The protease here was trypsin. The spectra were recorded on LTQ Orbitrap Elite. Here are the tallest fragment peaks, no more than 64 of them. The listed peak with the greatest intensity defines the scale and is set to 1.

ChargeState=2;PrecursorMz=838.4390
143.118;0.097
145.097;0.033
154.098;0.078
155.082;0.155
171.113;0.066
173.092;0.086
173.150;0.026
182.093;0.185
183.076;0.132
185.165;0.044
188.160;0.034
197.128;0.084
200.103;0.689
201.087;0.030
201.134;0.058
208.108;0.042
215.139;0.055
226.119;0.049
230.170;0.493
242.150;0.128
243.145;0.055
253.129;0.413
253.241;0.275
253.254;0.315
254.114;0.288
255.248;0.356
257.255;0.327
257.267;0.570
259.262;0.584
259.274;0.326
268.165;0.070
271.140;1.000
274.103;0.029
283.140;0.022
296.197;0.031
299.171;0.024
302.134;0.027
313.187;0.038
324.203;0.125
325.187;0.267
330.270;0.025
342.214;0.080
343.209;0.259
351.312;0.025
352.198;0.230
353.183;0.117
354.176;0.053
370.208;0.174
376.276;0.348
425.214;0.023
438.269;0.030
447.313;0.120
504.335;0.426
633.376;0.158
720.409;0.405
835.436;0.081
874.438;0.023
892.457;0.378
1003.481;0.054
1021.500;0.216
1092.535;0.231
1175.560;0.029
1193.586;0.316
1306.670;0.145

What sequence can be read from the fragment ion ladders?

A precursor at m/z 838.4390 with charge 2+ means a neutral mass of 1674.863 Da.

The y series is read from the C-terminus and starts from water plus a proton (19.018):
y1 376.276: +357.258 = K(+229.16)
y2 447.313: +71.037 = A
y3 504.335: +57.022 = G
y4 633.376: +129.041 = E
y5 720.409: +87.033 = S
y6 835.436: +115.027 = D
y7 892.457: +57.021 = G
y8 1021.500: +129.043 = E
y9 1092.535: +71.035 = A
y10 1193.586: +101.051 = T
y11 1306.670: +113.084 = L/I
Last y ion to MH+: 369.20 = an open gap

b ions, from the N-terminus, starting at a proton (1.007):
b2 200.103: +199.096 = a gap that fits A + Q (order open)
b3 271.140: +71.037 = A
b4 370.208: +99.068 = V

Reading, N- to C-terminus: (199.096 Da)AVLTAEGDSEGAK(+229.16) (unresolved stretches are given as masses). L = Leu or Ile.

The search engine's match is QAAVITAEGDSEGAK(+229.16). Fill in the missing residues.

The gap of 199.096 is QA, calculated 199.096.
The whole peptide comes to 1674.863 Da, against 1674.863 measured.

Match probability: 99%
Fragment assignments: {"internal-AV-28": 143.118, "internal-TA-28": 145.097, "internal-TA-18": 155.082, "internal-AV": 171.113, "internal-TA": 173.092, "b2-18": 182.093, "b2-17": 183.076, "internal-IT-18": 197.128, "b2": 200.103, "internal-AE": 201.087, "internal-IT": 215.139, "cleaved tag": 230.170, "internal-AAV": 242.150, "a3": 243.145, "b3-18": 253.129, "b3-17": 254.114, "b3": 271.140, "internal-SEG": 274.103, "internal-TAE": 302.134, "a4": 342.214, "b4-18": 352.198, "b4-17": 353.183, "b4": 370.208, "y1": 376.276, "y2": 447.313, "y3": 504.335, "y4": 633.376, "y5": 720.409, "y6": 835.436, "y7-18": 874.438, "y7": 892.457, "y8-18": 1003.481, "y8": 1021.500, "y9": 1092.535, "y10": 1193.586, "y11": 1306.670}